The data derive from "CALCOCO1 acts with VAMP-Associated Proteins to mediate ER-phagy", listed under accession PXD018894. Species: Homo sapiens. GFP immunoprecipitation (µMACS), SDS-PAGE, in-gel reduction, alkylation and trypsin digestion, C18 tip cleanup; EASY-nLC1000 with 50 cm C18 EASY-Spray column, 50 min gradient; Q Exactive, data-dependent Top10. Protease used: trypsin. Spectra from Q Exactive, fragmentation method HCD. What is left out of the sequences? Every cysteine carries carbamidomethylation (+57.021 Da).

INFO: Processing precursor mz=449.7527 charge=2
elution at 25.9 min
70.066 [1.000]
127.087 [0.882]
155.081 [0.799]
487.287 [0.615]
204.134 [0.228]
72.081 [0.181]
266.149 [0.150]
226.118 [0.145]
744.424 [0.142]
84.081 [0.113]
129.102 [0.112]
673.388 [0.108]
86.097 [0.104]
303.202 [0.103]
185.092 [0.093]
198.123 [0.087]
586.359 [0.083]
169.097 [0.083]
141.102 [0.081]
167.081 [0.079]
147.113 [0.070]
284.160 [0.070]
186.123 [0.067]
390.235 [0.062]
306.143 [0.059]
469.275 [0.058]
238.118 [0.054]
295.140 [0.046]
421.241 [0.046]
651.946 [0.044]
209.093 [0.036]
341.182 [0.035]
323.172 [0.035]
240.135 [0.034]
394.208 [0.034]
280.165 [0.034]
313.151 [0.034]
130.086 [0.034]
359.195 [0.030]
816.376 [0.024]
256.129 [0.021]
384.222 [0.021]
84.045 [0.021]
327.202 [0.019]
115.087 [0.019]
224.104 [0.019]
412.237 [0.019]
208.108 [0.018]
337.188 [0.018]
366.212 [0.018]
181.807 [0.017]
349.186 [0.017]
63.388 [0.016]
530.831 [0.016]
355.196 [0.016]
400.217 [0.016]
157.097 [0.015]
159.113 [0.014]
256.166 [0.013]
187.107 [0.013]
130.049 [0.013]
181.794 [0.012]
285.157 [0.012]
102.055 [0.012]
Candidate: GPASVPSVGK
Est. probability: 0.99
PTMs: none; Elemental formula: C39H67N11O13; Theoretical neutral mass: 897.4920 Da; Explained intensity: 90%; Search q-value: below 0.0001; Source protein: Treacle protein (TCOF1, Q13428); Protein's organism: Homo sapiens; Stretches of unproven order: none
Explained peaks: 70.066: imm(P) | 72.081: imm(V) | 84.081: imm(K-NH3) | 127.087: a2 | 129.102: y1-H2O | 130.086: y1-NH3 | 141.102: internal PA-CO | 147.113: y1 | 155.081: b2 | 157.097: internal VG | 167.081: internal PS-H2O | 169.097: internal PA | 185.092: internal PS | 186.123: y2-H2O | 187.107: y2-NH3 | 198.123: a3 | 204.134: y2 | 208.108: b3-H2O | 226.118: b3 | 238.118: internal PAS-H2O | 256.129: internal PAS | 266.149: internal SVP-H2O | 284.160: internal SVP | 285.157: a4 | 295.140: b4-H2O | 303.202: y3 | 313.151: b4 | 341.182: internal PSVG | 355.196: internal PASV | 390.235: y4 | 394.208: b5-H2O | 412.237: y9-H2O++ | 421.241: y9++ | 469.275: y5-H2O | 487.287: y5 | 586.359: y6 | 673.388: y7 | 744.424: y8